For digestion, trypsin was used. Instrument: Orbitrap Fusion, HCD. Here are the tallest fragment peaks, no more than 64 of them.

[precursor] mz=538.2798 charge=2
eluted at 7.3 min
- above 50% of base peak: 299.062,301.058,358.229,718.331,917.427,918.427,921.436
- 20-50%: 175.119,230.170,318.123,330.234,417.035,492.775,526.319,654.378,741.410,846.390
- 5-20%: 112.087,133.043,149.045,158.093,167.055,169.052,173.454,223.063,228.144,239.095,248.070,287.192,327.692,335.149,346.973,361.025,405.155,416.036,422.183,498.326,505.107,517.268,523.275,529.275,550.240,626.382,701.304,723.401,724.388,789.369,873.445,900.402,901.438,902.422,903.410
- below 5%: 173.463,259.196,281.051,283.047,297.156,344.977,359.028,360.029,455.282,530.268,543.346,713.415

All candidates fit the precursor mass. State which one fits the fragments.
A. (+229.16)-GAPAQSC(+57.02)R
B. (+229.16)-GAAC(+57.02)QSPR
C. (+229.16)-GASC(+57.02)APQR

Chosen: A ((+229.16)-GAPAQSC(+57.02)R).

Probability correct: 99%
Annotation:
| m/z | ion |
|---|---|
| 112.087 | immonium R-NH3 |
| 133.043 | immonium C(cam) |
| 158.093 | y1-NH3+ |
| 175.119 | y1+ |
| 230.170 | whole tag |
| 259.196 | a1+ |
| 287.192 | b1+ |
| 297.156 | internal PAQ |
| 318.123 | y2-NH3+ |
| 330.234 | a2+ |
| 335.149 | y2+ |
| 358.229 | b2+ |
| 405.155 | y3-NH3+ |
| 422.183 | y3+ |
| 455.282 | b3+ |
| 498.326 | a4+ |
| 526.319 | b4+ |
| 529.275 | prec-H2O++ |
| 550.240 | y4+ |
| 626.382 | a5+ |
| 654.378 | b5+ |
| 701.304 | y6-NH3+ |
| 713.415 | a6+ |
| 718.331 | y6+ |
| 723.401 | b6-H2O+ |
| 724.388 | b6-NH3+ |
| 741.410 | b6+ |
| 789.369 | y7+ |
| 873.445 | a7+ |
| 901.438 | b7+ |